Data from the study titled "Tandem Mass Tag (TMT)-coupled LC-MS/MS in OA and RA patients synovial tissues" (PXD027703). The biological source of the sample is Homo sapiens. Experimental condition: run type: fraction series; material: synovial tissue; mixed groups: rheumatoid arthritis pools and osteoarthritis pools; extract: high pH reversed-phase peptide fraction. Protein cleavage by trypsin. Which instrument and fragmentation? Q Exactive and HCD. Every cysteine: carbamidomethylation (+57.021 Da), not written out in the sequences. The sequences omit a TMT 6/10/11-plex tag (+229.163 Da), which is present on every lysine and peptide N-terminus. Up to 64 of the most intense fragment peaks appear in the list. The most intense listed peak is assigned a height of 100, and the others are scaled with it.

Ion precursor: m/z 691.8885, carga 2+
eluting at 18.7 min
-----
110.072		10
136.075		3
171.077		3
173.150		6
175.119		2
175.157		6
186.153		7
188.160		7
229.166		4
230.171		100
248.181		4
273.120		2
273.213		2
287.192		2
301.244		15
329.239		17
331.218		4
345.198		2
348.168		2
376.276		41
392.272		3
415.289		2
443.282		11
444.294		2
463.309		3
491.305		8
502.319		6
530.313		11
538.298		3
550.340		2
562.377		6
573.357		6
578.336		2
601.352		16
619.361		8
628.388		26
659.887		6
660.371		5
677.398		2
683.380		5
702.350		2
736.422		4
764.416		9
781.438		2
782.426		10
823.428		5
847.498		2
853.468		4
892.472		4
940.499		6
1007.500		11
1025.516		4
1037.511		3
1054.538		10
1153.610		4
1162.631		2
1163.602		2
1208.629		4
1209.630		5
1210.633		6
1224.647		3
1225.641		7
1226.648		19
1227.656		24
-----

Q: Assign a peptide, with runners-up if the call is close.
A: VNSAYQDK, very high, 99%

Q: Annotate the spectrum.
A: 230.171 = cleaved tag; 376.276 = y1; 329.239 = b1; 601.352 = b4; 301.244 = a1; 1007.500 = b7; 530.313 = b3; 443.282 = b2; 1054.538 = y7; 782.426 = y4; 764.416 = b5; 619.361 = y3; 491.305 = y2; 573.357 = a4; 940.499 = y6; 502.319 = a3; 683.380 = precursor-NH3^2; 853.468 = y5; 892.472 = b6; 736.422 = a5; 136.075 = Y immonium; 1037.511 = y7-NH3; 273.120 = int(NSA); 415.289 = a2